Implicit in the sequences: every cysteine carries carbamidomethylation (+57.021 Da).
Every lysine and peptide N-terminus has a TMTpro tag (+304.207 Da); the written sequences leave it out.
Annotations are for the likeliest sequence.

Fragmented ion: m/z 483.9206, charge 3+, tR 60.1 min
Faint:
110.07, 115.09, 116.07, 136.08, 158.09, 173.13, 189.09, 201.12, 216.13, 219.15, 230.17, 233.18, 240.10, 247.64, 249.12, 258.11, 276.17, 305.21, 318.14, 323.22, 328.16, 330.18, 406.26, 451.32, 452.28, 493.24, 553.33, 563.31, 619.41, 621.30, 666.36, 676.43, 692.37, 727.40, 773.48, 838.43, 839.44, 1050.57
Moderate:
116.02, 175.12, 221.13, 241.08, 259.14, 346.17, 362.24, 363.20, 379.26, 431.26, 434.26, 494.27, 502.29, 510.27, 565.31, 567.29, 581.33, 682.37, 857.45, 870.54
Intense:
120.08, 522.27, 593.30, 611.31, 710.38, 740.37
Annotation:
175.12,y1 +R
276.17,y2 +T
363.20,y3 +S
510.27,y4 +F
611.31,y5 +T
710.38,y6 +V
857.45,y7 +F
362.24,b1 +G
522.27,b2 +C
593.30,b3 +A
740.37,b4 +F
839.44,b5 +V
158.09,y1-NH3
259.14,y2-NH3
346.17,y3-NH3
493.24,y4-NH3
692.37,y6-H2O
494.27,a2
565.31,a3
173.13,internal-VT-CO
189.09,internal-ST
201.12,internal-VT
221.13,internal-TF-CO
249.12,internal-TF
120.08,Imm-F
305.21,cleaved tag
Peptide: GCAFVTFSTR
Assignment confidence: near certain, 99%
PTMs: only the fixed ones
Mass error: -0.5 ppm
Matched intensity: 77%
Cleavages seen: 9 of 9
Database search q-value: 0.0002
Protein match: CUGBP Elav-like family member 2 (Celf2, Q792H5)
Residues: 173-182
Species: Rattus norvegicus
Measured neutral mass: 1448.740 Da

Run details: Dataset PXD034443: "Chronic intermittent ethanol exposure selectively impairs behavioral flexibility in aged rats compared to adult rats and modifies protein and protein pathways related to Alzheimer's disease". The sample was prepared from Rattus norvegicus. Sample conditions: material: hippocampus; time: aged (70 weeks old at start); tmt mix: ethanol gavage and water gavage rats; fraction: 12. Proteolysis: trypsin. For these measurements the instrument was Q Exactive HF.